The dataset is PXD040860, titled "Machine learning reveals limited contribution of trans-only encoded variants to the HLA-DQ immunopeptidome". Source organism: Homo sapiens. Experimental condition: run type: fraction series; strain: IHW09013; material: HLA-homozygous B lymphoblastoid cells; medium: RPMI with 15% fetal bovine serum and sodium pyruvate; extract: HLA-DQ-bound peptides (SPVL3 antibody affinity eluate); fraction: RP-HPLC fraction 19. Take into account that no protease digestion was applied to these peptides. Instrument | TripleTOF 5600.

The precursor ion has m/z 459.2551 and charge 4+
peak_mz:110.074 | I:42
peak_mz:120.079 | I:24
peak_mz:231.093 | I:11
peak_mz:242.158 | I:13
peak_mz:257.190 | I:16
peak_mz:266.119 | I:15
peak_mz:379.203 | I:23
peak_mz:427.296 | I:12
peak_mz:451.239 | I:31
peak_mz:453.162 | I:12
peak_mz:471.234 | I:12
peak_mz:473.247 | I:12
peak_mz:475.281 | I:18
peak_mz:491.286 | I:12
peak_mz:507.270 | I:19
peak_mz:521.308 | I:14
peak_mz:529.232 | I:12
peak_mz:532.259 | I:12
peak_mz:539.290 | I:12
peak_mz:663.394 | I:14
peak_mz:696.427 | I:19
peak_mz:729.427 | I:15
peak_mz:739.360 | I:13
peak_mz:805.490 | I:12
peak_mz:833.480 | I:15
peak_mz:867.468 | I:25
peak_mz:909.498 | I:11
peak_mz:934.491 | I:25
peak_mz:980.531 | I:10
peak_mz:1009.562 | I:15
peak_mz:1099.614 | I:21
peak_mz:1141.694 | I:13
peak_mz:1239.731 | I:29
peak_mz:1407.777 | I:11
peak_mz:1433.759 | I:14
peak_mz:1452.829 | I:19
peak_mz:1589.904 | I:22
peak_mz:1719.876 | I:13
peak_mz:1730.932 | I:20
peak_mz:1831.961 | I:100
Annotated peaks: 539.290 [y10^2]; 266.119 [b2 +HQ]; 379.203 [b3 +L]; 507.270 [b4 +Q]; 1452.829 [b13]; 1589.904 [b14 +H]; 980.531 [b9-H2O]; 491.286 [b9-NH3^2]; 110.074 [imm. H]
Call: HQLQLHAAVLRQGHEP
P(correct): 0.90
Modified residues: none
Precursor mass error: +8.4 ppm
Cleavages seen: 6 of 15
From protein: V-type proton ATPase 116 kDa subunit a 3 (TCIRG1, Q13488)
Protein positions: 123-138
Taxon: Homo sapiens
Observed mass: 1832.991 Da